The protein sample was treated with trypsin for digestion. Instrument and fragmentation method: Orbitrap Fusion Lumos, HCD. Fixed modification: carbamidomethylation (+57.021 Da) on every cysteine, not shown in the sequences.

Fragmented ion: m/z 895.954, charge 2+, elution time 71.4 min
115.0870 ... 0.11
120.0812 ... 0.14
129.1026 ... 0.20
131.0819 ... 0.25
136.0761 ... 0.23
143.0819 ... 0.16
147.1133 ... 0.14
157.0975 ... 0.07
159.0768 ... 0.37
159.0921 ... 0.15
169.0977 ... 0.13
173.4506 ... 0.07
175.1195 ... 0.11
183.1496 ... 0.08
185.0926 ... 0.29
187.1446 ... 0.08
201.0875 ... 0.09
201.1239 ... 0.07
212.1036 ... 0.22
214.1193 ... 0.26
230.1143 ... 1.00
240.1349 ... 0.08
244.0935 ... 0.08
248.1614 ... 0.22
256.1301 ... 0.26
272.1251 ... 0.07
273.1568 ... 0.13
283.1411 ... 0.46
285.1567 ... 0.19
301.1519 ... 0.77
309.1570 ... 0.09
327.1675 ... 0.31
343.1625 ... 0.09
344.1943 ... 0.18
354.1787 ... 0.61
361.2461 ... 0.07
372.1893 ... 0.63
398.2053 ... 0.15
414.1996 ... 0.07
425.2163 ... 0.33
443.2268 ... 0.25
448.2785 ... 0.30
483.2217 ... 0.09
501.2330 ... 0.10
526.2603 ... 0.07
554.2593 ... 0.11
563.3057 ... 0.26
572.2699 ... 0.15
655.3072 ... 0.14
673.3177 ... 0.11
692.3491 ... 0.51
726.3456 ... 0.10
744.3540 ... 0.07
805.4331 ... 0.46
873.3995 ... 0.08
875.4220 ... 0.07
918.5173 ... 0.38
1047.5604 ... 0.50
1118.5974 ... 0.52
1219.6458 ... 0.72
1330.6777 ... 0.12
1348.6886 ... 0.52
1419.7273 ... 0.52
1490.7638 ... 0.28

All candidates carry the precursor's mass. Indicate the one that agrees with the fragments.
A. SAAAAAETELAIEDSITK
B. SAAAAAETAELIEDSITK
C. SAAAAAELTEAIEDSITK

B, namely SAAAAAETAELIEDSITK.

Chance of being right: 99%
Fragment annotation:
internal AA-CO 115.0870
y1-H2O 129.1026
a2 131.0819
internal AA 143.0819
y1 147.1133
b2 159.0768
internal AE 201.0875
internal SI 201.1239
b3-H2O 212.1036
internal AAA 214.1193
b3 230.1143
y2 248.1614
internal AAE 272.1251
a4 273.1568
b4-H2O 283.1411
internal AAAA 285.1567
b4 301.1519
internal AAAE 343.1625
a5 344.1943
b5-H2O 354.1787
y3 361.2461
b5 372.1893
b6-H2O 425.2163
b6 443.2268
y4 448.2785
b7-H2O 554.2593
y5 563.3057
b7 572.2699
b8-H2O 655.3072
b8 673.3177
y6 692.3491
b9-H2O 726.3456
b9 744.3540
y7 805.4331
b10 873.3995
y8 918.5173
y9 1047.5604
y10 1118.5974
y11 1219.6458
y12-H2O 1330.6777
y12 1348.6886
y13 1419.7273
y14 1490.7638